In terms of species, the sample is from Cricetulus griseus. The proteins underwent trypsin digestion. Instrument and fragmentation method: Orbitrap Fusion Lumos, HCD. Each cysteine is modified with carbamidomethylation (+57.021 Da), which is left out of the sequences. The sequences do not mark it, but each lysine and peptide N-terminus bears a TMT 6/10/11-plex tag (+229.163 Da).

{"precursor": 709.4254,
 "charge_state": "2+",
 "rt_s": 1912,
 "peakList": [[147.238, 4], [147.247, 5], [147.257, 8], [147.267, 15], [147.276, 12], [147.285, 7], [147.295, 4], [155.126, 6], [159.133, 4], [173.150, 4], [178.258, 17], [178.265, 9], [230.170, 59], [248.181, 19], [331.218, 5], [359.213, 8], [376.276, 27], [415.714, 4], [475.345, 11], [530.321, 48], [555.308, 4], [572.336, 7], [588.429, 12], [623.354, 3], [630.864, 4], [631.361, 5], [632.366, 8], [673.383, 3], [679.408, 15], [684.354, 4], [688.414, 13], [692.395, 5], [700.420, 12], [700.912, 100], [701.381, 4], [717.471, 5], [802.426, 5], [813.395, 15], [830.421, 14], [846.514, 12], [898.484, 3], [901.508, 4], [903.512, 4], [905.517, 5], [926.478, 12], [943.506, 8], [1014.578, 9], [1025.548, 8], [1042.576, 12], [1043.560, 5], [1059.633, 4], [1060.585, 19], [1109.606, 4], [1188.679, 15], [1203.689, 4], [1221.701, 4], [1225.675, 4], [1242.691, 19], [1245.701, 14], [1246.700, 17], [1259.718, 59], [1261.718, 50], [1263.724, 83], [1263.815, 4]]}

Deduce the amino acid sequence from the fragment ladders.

The precursor at m/z 709.4254 with charge 2+ has a neutral mass of 1416.836 Da.

From a start of water plus a proton (19.018), the y ions read from the C-terminal end:
y1 376.276: +357.258 = K(+229.16)
y2 475.345: +99.069 = V
y3 588.429: +113.084 = L/I
y4 717.471: +129.042 = E
y5 846.514: +129.043 = E
y7 1059.633: +213.119 = a gap that may be G + R, or N + V (this step gives no order)
Between the last y ion and the whole peptide (MH+): 358.21 = E with the terminal +229.16

b series, read from the N-terminus, beginning at a proton (1.007):
b1 359.213: +358.206 = E with the terminal +229.16
b3 572.336: +213.123 = a gap that may be G + R, or N + V (this step gives no order)
b4 701.381: +129.045 = E
b5 830.421: +129.040 = E
b6 943.506: +113.085 = L/I
b7 1042.576: +99.070 = V
End of the b ladder to MH+ - H2O: 357.26 = K(+229.16)

Reading, N- to C-terminus: E(213.123 Da)EELVK (unresolved stretches are given as masses). Leu and Ile weigh the same, so both are written L.

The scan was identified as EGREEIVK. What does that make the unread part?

GR accounts for the 213.123 gap (calc. 213.123).
Calculated mass 1416.834 Da; observed 1416.836 Da.

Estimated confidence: almost certain
Matched peaks: parent-NH3(2+) 700.912; whole tag 230.170; y7(2+) 530.321; y1 376.276; b5-NH3 813.395; b5 830.421; b6-NH3 926.478; y5 846.514; y3 588.429; b7 1042.576; parent-H2O(2+) 700.420; y2 475.345; a7 1014.578; b6 943.506; b7-NH3 1025.548; b1 359.213; b3 572.336; a5 802.426; y4 717.471; a1 331.218; y7 1059.633; b5(2+) 415.714; b4-NH3 684.354; b4 701.381; b3-NH3 555.308; a4 673.383